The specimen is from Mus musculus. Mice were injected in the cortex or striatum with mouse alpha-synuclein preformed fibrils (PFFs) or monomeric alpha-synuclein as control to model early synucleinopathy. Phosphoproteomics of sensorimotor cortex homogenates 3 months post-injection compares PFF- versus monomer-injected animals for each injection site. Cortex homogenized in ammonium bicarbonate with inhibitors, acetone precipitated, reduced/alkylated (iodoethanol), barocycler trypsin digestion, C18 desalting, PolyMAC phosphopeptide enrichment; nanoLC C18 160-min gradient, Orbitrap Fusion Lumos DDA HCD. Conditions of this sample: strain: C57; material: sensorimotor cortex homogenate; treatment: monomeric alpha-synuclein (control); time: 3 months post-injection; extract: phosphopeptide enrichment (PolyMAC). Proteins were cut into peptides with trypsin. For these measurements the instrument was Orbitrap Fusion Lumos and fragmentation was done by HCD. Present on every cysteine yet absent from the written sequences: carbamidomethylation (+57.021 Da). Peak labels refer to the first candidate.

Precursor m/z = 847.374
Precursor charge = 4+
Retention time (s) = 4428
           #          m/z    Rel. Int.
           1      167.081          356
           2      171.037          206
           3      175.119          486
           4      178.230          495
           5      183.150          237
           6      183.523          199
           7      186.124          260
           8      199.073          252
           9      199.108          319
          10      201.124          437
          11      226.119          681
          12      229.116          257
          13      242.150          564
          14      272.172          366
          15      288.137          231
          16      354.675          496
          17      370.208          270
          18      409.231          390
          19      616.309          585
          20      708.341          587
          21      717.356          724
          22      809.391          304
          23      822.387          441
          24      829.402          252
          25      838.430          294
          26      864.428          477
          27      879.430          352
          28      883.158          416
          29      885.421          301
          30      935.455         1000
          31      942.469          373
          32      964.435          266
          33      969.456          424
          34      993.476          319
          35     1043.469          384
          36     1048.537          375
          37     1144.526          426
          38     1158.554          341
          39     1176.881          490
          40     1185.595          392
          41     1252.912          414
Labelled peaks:
175.119,y1 +R
616.309,y5
717.356,y6 +T
864.428,y7 +F
935.455,y8 +A
1048.537,y9 +I
1185.595,y10 +H
879.430,y14^2
993.476,y16^2 +DI
242.150,b2 +IQ
370.208,b3 +Q
Suggested sequence: IQQFDDGGS(+79.97)DEEDIWEEKHIAFTPESQR [highly likely, 90%]
PTMs: phosphorylation on S9
Monoisotopic mass: 3385.4412 Da
Explained intensity: 34%
Protein: Serine/threonine-protein phosphatase 6 regulatory subunit 3 (Ppp6r3, Q922D4)
Residues: 580-607